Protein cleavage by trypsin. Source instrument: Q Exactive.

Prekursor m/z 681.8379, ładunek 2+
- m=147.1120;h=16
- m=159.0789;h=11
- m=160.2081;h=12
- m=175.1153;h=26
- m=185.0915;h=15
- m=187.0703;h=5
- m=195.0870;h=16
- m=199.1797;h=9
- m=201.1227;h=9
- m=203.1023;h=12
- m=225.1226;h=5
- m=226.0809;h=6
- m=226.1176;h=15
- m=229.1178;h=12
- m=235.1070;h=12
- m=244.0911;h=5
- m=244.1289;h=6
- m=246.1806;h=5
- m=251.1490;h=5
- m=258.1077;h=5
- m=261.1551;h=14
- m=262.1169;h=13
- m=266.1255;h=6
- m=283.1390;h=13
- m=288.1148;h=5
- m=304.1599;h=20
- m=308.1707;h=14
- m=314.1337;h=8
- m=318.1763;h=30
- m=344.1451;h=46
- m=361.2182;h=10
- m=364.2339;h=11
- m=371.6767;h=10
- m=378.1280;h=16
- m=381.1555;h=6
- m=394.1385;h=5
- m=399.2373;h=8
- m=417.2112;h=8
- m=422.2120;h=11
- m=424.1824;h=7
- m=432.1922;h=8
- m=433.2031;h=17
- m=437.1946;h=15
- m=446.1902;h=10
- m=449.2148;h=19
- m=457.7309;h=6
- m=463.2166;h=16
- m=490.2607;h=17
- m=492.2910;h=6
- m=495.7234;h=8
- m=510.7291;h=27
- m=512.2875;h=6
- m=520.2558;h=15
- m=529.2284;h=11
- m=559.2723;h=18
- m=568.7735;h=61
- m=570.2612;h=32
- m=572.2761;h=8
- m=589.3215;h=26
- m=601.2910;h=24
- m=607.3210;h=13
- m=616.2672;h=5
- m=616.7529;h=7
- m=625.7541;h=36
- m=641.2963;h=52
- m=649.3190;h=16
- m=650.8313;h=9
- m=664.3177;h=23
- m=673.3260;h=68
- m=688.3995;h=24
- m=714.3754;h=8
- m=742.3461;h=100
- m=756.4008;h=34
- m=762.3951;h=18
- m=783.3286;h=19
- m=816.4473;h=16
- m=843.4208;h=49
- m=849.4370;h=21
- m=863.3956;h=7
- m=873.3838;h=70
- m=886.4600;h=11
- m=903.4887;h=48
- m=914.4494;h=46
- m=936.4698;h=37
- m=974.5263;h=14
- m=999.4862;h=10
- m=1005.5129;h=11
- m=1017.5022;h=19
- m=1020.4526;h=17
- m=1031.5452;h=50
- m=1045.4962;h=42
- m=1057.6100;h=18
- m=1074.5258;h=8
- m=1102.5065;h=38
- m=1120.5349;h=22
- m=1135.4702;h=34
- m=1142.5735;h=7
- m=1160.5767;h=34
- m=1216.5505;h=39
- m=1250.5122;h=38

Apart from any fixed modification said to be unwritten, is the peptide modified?
No, there is none to report.

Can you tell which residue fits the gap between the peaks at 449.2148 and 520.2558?
The match is alanine (A): gap 71.0410, residue mass 71.0371.

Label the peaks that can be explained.
147.1120 → y1
261.1551 → y2
318.1763 → y3
449.2148 → y4
520.2558 → y5
399.2373 → b3
601.2910 → b5
714.3754 → b6
843.4208 → b7
422.2120 → b7^2+
914.4494 → b8
457.7309 → b8^2+
1045.4962 → b9
1102.5065 → b10
1216.5505 → b11
244.1289 → y2-17
432.1922 → y4-17
886.4600 → a8
1017.5022 → a9
1074.5258 → a10
673.3260 → p-17^2+

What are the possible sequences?
RLESDLEAMGNK
Estimated probability: 0.99
Looks chimeric with: IDDFMTAHEER, 2+, precursor 682.30. Ions: b2 229.1178, y2 304.1599, b3 344.1451, y3 433.2031, y4 570.2612, y5 641.2963, y6 742.3461, y7 873.3838, y8 1020.4526, y10 1250.5122